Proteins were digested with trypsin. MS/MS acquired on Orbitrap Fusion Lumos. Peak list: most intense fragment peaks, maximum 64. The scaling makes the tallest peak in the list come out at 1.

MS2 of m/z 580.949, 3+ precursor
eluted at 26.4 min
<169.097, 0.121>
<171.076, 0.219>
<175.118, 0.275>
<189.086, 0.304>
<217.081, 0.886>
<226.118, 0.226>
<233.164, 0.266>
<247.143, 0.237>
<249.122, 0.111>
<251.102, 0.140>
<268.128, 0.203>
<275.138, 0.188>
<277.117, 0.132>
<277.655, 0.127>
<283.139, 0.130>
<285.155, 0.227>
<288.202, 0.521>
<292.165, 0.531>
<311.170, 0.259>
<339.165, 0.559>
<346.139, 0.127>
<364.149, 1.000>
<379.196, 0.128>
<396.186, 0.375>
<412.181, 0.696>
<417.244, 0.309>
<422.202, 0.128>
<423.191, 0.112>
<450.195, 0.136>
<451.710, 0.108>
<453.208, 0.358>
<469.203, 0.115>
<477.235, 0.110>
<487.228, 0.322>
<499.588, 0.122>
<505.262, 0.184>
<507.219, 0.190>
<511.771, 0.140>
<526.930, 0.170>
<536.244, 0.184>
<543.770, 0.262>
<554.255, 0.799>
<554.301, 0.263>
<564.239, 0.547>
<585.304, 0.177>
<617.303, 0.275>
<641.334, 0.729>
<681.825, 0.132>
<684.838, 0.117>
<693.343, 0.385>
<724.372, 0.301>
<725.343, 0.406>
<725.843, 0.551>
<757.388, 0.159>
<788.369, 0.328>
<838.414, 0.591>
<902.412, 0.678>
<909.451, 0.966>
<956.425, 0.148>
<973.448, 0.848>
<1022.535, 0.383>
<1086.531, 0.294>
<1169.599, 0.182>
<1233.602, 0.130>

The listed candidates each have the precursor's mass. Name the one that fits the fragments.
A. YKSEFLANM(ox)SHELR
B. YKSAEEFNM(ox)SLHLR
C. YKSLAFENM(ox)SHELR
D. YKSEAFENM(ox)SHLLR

It is A, YKSEFLANM(ox)SHELR. b and y ions matched to peaks: 20 for A, 6 for B, 14 for C and 8 for D.

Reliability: very high
Identified fragments: 175.118 = y1 | 288.202 = y2 | 417.244 = y3 | 554.301 = y4 | 277.655 = y4^2 | 641.334 = y5 | 788.369 = y6 | 902.412 = y7 | 451.710 = y7^2 | 973.448 = y8 | 487.228 = y8^2 | 1086.531 = y9 | 543.770 = y9^2 | 1233.602 = y10 | 617.303 = y10^2 | 681.825 = y11^2 | 725.343 = y12^2 | 292.165 = b2 | 379.196 = b3 | 477.235 = b8^2 | 724.372 = y6-64 | 838.414 = y7-64 | 909.451 = y8-64 | 956.425 = y8-17 | 1022.535 = y9-64 | 511.771 = y9-64^2 | 1169.599 = y10-64 | 585.304 = y10-64^2 | 693.343 = y12-64^2 | 275.138 = b2-17 | 346.139 = internal-SEF-18 | 364.149 = internal-SEF | 725.843 = y12^2 isotope